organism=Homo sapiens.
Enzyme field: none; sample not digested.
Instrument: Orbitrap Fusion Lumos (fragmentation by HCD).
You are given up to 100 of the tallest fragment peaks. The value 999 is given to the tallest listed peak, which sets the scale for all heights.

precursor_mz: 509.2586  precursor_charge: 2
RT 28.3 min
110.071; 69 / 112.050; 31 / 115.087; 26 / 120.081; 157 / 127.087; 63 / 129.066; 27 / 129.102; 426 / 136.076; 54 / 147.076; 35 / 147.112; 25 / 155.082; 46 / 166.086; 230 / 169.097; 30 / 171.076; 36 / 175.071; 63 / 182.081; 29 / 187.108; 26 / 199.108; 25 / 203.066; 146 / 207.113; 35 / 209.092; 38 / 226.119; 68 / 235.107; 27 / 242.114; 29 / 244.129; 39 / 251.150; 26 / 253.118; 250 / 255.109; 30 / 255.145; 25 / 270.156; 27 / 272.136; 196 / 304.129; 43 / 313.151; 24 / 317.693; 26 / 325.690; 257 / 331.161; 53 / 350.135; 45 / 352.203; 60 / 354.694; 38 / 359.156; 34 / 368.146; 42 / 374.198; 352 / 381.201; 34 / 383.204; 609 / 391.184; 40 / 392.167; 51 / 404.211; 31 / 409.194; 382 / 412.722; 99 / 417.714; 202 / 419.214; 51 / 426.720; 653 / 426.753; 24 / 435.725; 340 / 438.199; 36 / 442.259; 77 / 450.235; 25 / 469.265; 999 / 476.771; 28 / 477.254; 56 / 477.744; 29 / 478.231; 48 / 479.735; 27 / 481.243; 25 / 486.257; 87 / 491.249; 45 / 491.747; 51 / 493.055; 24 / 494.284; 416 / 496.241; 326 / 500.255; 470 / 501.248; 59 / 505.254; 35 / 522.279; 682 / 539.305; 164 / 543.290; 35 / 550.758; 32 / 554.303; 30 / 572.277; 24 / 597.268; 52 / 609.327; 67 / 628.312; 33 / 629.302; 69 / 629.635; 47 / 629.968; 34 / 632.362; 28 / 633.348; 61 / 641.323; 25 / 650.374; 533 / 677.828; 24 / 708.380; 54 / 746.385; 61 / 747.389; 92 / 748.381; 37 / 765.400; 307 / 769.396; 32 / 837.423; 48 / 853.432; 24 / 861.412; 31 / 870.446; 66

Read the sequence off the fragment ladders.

The 2+ precursor ion, m/z 509.2586, has neutral mass 1016.503 Da.

y ladder as read from the C-terminus, with water plus a proton (19.018) as the base:
y1 166.086: +147.068 = F
y2 253.118: +87.032 = S
y3 368.146: +115.028 = D
y4 496.241: +128.095 = K
y5 609.327: +113.086 = L/I
y6 746.385: +137.058 = H
y7 861.412: +115.027 = D
Spacing between the final y ion and MH+: 156.10 = R

b fragments, read from the N-terminus, starting with one proton (1.007):
b2 272.136: +271.129 = a gap that may be D + R (this step gives no order)
b3 409.194: +137.058 = H
b4 522.279: +113.085 = L/I
b5 650.374: +128.095 = K
b6 765.400: +115.026 = D
From the final b ion to the full peptide (MH+, water subtracted): 234.10 = a gap that may be A + Y, or F + S, or H + P (this step gives no order)

Matched to RDHIKDSF, 1016.504 Da calc. The ladders do not distinguish L from I.

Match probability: 99%
Peak annotations: H immonium = 110.071, F immonium = 120.081, y1 = 166.086, internal DS-CO = 175.071, internal DS = 203.066, y2-H2O = 235.107, internal KD = 244.129, internal HI = 251.150, y2 = 253.118, b2-NH3 = 255.109, b2 = 272.136, internal KDS-H2O = 313.151, b5 2+ = 325.690, internal KDS = 331.161, y3-H2O = 350.135, y3 = 368.146, b6-H2O 2+ = 374.198, a3 = 381.201, b6 2+ = 383.204, b3-H2O = 391.184, b3-NH3 = 392.167, b3 = 409.194, b7-H2O 2+ = 417.714, b7 2+ = 426.720, y4-H2O = 478.231, a4 = 494.284, y4 = 496.241, prec-H2O 2+ = 500.255, b4-NH3 = 505.254, b4 = 522.279, y5 = 609.327, b5-H2O = 632.362, b5-NH3 = 633.348, b5 = 650.374, y6 = 746.385, b6-H2O = 747.389, b6-NH3 = 748.381, b6 = 765.400, y7 = 861.412